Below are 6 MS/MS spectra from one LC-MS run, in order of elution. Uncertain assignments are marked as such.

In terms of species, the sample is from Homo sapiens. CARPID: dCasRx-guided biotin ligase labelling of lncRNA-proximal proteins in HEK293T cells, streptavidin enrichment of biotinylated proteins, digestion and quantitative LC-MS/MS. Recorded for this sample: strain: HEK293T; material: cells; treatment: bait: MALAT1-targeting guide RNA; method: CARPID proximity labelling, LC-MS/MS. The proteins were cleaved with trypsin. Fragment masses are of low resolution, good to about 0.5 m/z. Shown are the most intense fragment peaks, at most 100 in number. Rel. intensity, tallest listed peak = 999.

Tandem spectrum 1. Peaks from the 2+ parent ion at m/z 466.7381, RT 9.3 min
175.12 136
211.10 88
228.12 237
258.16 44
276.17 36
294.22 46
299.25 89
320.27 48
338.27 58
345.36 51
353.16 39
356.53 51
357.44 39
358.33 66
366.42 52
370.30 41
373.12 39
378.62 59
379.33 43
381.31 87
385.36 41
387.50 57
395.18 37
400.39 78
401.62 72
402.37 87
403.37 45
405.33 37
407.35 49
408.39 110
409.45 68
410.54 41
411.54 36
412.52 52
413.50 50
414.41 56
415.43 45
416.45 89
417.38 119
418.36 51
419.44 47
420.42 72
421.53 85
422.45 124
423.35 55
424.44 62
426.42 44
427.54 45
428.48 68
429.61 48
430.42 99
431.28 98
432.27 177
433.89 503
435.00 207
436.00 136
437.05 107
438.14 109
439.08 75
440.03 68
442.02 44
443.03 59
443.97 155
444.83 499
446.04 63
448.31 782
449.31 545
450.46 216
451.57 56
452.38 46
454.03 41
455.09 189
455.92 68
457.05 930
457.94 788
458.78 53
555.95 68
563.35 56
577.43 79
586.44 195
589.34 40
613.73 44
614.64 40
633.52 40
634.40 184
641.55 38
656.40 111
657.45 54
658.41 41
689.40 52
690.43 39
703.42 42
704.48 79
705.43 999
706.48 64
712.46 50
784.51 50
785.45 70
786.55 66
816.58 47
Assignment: VQAAQ[Deamidated]SEAK
Confidence: very likely, 95%
Other contenders: nothing close
Modifications: deamidation on Q5 | Matched intensity: 17% | Organism: Homo sapiens
Peak assignments: b2-NH3 211.10; b2 228.12; b3 299.25; b4 370.30; y8++ or y4-NH3 417.38; y5 563.35; b6 586.44; y6 634.40; y7 705.43; y7 isotope 706.48

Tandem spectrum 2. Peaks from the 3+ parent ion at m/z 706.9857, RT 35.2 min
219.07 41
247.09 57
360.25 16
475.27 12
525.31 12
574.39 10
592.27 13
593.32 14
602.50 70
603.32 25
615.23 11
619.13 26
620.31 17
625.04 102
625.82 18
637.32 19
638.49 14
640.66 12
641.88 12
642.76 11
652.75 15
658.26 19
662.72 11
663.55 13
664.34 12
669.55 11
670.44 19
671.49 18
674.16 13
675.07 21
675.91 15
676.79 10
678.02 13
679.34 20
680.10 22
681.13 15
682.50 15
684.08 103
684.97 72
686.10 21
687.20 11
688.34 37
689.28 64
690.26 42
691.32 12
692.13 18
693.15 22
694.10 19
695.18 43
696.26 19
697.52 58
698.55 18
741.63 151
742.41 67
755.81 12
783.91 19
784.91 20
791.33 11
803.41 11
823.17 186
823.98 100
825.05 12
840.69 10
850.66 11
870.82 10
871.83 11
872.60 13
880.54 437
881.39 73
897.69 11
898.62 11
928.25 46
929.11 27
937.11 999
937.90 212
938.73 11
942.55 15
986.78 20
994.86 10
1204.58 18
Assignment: FVINYDYPN[Deamidated]SSEDYVHR
Confidence: likely, 75%
Other contenders: FVIN[Deamidated]YDYPNSSEDYVHR [long shot, 15%]
Organism: Homo sapiens
Peak assignments, taking the likeliest candidate: a2 219.07; b2 247.09; y15+++ 625.04; y11++ 684.08; y5 689.28; y12++ 741.63; y13++ 823.17; y14++ 880.54; y15++ 937.11

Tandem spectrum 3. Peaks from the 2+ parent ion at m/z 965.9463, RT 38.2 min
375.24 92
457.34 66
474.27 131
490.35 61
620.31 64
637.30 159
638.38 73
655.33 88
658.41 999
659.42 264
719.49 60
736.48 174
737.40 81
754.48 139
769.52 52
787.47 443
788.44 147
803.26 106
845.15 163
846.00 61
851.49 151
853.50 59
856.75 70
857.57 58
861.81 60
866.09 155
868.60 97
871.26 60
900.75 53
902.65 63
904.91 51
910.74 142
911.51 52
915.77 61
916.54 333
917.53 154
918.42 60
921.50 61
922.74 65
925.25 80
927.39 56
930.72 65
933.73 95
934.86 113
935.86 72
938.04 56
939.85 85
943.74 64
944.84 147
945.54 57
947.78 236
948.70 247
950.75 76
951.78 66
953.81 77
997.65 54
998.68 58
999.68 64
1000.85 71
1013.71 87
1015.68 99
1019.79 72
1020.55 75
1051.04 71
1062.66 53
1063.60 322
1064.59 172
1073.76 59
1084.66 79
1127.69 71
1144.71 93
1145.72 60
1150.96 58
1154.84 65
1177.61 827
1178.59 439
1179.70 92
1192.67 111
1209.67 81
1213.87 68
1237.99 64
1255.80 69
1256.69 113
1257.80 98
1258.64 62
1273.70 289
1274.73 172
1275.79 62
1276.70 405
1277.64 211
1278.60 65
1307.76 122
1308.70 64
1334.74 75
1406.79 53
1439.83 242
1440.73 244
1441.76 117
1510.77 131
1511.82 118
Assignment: SLGYAYVNFQ[Deamidated]Q[Deamidated]PADAER
Confidence: near certain, 98%
Other contenders: nothing close
Modifications: deamidation on Q10 and deamidation on Q11 | Matched intensity: 60%
Peak assignments: y3 375.24; b5-H2O 474.27; y4 490.35; b6 655.33; y6 658.41; y6 isotope 659.42; b7-H2O 736.48; b7-H2O isotope 737.40; b7 754.48; y7-H2O 769.52; y7 787.47; y7 isotope 788.44; b8-NH3 851.49; y15++ 866.09; b8 868.60; y8 916.54; y8 isotope 917.53; b9-H2O 997.65; b9 1015.68; y9 1063.60; y9 isotope 1064.59; b10-NH3 1127.69; b10 1144.71; b10 isotope 1145.72; y10 1177.61; y10 isotope 1178.59; b11-NH3 1256.69; b11-NH3 isotope 1257.80; b11 1273.70; b11 isotope 1274.73; y11 1276.70; y11 isotope 1277.64; y12 1439.83; y12 isotope 1440.73; y13 1510.77; y13 isotope 1511.82

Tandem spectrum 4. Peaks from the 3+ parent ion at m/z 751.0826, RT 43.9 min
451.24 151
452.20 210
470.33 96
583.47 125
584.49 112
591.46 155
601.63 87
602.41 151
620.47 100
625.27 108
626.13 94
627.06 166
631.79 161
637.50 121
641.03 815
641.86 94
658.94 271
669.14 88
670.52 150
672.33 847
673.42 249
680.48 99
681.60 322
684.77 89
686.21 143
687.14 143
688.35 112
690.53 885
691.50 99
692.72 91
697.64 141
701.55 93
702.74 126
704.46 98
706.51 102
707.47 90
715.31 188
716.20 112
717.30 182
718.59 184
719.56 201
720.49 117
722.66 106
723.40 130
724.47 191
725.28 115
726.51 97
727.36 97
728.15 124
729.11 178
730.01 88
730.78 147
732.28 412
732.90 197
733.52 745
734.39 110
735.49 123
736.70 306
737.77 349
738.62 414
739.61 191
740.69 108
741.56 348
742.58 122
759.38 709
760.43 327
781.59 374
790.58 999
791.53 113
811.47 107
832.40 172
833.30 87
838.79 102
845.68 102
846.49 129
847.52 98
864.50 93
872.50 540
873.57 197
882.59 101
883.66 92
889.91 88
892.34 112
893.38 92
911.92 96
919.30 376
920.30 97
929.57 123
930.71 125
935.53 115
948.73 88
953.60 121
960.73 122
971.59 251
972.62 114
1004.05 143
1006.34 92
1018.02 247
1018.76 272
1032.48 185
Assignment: LLSRPQ[Deamidated]DALEGVVLSPSLEAR
Confidence: likely, 75%
Other contenders: anything else [long shot, 25%]
Peak assignments: b4 470.33; b11++ 591.46; b12++ 641.03; y6 672.33; y6 isotope 673.42; b13++ 690.53; y7 759.38; y7 isotope 760.43; b15++ 790.58; b7 811.47; y8 872.50; y8 isotope 873.57; y9 971.59; y9 isotope 972.62

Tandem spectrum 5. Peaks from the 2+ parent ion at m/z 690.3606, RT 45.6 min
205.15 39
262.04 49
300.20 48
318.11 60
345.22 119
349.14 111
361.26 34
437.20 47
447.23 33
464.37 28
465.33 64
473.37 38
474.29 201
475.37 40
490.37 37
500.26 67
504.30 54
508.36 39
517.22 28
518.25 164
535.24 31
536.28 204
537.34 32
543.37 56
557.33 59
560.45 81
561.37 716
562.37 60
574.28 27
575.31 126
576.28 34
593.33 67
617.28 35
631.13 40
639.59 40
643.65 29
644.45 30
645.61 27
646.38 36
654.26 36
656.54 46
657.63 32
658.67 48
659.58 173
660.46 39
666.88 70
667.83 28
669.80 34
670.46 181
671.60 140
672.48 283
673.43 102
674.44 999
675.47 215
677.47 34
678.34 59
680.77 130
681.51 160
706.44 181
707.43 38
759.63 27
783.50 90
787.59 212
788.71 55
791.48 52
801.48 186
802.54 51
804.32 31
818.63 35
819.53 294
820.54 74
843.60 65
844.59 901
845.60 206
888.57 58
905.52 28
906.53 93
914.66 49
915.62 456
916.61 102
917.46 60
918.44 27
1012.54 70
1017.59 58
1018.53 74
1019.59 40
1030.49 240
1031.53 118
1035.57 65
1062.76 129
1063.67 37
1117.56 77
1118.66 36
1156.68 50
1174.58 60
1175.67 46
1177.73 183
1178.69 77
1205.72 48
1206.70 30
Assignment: TTN[Deamidated]FAGILSQ[Deamidated]GLR
Confidence: near certain, 99%
Other contenders: nothing close
Modifications: deamidation on N3 and deamidation on Q10 | Matched intensity: 67% | Organism: Homo sapiens
Peak assignments: b3-H2O 300.20; y3 345.22; a4 437.20; b4-H2O 447.23; b4 465.33; y4 474.29; y4 isotope 475.37; a5 508.36; b5-H2O 518.25; b5 536.28; b5 isotope 537.34; y5-H2O 543.37; y5 561.37; y5 isotope 562.37; b6-H2O 575.31; b6 593.33; y6-H2O 656.54; y6 674.44; y6 isotope 675.47; prec-H2O++ 681.51; b7 706.44; b7 isotope 707.43; y7 787.59; y7 isotope 788.71; a8 791.48; b8-H2O 801.48; b8 819.53; b8 isotope 820.54; y8 844.59; y8 isotope 845.60; b9-H2O 888.57; b9 906.53; y9 915.62; y9 isotope 916.61; b10-H2O 1017.59; b10-NH3 1018.53; b10-NH3 isotope 1019.59; b10 1035.57; y10 1062.76; y10 isotope 1063.67; y11 1177.73; y11 isotope 1178.69; b12 1205.72; b12 isotope 1206.70

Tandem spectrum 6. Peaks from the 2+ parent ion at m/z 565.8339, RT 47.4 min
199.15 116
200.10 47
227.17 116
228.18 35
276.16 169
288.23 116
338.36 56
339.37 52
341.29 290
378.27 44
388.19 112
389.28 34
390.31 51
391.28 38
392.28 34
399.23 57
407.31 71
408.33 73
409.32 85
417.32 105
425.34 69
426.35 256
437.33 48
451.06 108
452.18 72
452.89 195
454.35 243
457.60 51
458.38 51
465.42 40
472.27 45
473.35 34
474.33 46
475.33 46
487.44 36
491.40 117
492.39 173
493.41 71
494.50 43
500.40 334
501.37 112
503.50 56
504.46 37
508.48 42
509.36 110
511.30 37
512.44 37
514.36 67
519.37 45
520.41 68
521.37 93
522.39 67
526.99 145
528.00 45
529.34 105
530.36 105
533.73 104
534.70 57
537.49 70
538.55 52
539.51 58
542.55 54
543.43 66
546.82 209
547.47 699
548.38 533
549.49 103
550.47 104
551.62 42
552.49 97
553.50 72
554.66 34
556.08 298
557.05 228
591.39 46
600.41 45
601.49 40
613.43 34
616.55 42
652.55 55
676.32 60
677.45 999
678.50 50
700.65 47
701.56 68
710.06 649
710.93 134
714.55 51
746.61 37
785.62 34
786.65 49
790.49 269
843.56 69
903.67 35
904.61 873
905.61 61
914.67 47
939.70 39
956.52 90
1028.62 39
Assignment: LLNILM[Oxidation]Q[Deamidated]LR
Confidence: near certain, 99%
Other contenders: nothing close
Modifications: oxidation on M6 and deamidation on Q7 | Matched intensity: 36%
Peak assignments: a2 199.15; b2 227.17; y2 288.23; b3 341.29; y3-H2O 399.23; y3 417.32; a4 426.35; b4-NH3 437.33; y7++ 452.89; b4 454.35; y8++ 509.36; b5-NH3 550.47; b5-NH3 isotope 551.62; y5 677.45; y5 isotope 678.50; b6 714.55; y6 790.49; b7 843.56; y7 904.61; y7 isotope 905.61; b8 956.52